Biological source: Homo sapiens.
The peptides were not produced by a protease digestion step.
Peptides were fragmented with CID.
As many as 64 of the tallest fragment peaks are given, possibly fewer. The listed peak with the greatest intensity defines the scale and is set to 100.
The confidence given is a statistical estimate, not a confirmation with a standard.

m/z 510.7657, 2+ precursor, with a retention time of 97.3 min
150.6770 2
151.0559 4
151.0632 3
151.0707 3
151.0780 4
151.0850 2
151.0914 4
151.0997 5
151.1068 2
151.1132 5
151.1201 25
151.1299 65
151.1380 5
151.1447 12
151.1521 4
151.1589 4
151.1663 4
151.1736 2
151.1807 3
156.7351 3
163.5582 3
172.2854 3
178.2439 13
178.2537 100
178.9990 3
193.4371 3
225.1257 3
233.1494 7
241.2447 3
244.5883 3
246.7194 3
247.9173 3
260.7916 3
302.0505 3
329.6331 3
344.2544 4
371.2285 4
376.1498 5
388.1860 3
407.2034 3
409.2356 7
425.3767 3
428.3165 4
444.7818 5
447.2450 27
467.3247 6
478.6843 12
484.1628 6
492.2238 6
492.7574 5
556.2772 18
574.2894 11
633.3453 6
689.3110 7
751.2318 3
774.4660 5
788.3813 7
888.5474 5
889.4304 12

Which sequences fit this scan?
(pyro)-QLYSVDVTL (almost certain, 98%)

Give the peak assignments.
| m/z | ion |
|---|---|
| 225.1257 | b2 |
| 233.1494 | y2 |
| 388.1860 | b3 |
| 447.2450 | y4 |
| 556.2772 | b5-18 |
| 574.2894 | b5 |
| 633.3453 | y6 |
| 689.3110 | b6 |
| 788.3813 | b7 |
| 889.4304 | b8 |

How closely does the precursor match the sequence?
The error is -0.7 ppm, given a calculated m/z of 510.7660.